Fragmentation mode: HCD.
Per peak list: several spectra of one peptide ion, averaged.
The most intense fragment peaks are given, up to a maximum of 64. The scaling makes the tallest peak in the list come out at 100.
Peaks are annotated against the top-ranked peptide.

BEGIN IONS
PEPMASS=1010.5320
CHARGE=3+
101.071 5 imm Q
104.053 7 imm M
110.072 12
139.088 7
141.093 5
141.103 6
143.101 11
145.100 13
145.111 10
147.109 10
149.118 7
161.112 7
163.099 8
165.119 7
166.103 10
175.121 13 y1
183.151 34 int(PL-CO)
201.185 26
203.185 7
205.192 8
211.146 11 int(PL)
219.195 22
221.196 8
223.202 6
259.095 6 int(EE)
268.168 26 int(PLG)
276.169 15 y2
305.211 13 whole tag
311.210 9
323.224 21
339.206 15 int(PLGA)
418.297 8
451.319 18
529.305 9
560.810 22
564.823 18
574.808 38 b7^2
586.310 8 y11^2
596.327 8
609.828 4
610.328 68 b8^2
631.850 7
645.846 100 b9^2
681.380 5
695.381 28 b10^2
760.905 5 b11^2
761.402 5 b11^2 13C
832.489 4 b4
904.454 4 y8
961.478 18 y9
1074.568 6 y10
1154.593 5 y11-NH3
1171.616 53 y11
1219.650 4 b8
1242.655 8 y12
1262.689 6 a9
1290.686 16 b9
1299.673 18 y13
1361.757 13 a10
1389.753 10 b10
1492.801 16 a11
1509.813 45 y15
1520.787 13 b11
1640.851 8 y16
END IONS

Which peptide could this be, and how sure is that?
{"[+304.2054]-RLEEVGC[+57.0215]AAVMPLGAPIGSNQGLETR": "99%"}

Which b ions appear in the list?
b4, b7, b8, b9, b10 and b11.

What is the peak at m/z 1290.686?
Ion b9 is the peak at m/z 1290.686: the first 9 residues (RLEEVGCAA), charge 1+.

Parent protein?
Thiazole synthase (thiG, P30139), residues 139 to 164.

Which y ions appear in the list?
y1, y2, y8, y9, y10, y11, y12, y13, y15 and y16.